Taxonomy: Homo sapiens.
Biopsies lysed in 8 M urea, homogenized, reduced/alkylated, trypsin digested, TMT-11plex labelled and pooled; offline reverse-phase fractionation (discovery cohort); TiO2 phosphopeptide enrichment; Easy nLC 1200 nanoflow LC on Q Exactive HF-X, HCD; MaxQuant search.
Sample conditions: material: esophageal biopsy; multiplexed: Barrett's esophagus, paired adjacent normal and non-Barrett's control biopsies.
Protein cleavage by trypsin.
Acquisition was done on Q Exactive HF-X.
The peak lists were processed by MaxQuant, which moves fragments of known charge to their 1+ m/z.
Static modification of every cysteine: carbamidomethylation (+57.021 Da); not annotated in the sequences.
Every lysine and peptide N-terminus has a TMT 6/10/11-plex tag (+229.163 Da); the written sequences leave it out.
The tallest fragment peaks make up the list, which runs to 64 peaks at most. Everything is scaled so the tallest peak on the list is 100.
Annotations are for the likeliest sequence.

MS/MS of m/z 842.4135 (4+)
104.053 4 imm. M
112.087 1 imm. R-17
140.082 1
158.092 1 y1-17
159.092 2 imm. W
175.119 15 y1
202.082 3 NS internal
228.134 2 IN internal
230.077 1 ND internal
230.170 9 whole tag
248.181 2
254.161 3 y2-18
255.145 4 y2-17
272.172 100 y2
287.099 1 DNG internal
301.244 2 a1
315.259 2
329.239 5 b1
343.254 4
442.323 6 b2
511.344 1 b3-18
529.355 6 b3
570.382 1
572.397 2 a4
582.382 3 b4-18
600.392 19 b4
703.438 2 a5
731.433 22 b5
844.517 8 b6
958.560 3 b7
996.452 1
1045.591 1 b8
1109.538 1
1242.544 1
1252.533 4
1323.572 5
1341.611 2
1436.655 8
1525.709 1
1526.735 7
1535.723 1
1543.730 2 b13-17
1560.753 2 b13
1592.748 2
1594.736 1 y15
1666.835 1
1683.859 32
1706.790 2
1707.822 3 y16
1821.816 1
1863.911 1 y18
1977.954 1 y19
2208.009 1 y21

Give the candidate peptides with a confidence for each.
1. VLSAMINSNDDNGVLAGNWSGTYTGGRDPR (confidence 0.99)

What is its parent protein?
Protein-glutamine gamma-glutamyltransferase E (TGM3, Q08188), residues 219 to 248.

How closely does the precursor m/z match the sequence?
Error -0.4 ppm vs. calculated m/z 842.4138.

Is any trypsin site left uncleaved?
The peptide has 1, after R27.